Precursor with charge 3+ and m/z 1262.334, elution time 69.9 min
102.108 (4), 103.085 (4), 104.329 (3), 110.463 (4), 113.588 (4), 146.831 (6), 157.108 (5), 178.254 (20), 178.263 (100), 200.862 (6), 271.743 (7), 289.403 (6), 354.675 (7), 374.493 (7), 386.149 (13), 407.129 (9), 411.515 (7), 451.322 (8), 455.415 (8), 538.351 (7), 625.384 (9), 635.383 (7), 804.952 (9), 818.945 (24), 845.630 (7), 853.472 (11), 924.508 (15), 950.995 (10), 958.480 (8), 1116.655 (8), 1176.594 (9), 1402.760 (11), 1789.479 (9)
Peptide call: (+304.21)-K(+304.21)YESAYGTQFTPC(+57.02)QLLLDHANNSSK(+304.21), high
Chemical formula: C149[13C]21H265N37[15N]6O51S | Calculated mass: 3783.9712 Da | Explained intensity: 34% | Bonds covered: 10 of 24 | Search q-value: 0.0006 | Protein: Trifunctional enzyme subunit alpha, mitochondrial (Hadha, Q8BMS1) | Precursor neutral mass: 3783.980 Da | Order taken from the database: K1-S4, A5-Q9, F10-T11, P12-L15, D18-H19
Marked peaks:
internal PC(+57.02)Q: 386.149
y1: 451.322
y2: 538.351
y3: 625.384
b9²⁺: 818.945
y5: 853.472
y6: 924.508
y14²⁺: 950.995
b4: 1116.655
y8: 1176.594
y10: 1402.760

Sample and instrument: Sample source (organism): Mus musculus. Sample conditions: material: heart. Peptides were generated by digestion with trypsin. For these measurements the instrument was Orbitrap Fusion Lumos and fragmentation was done by HCD.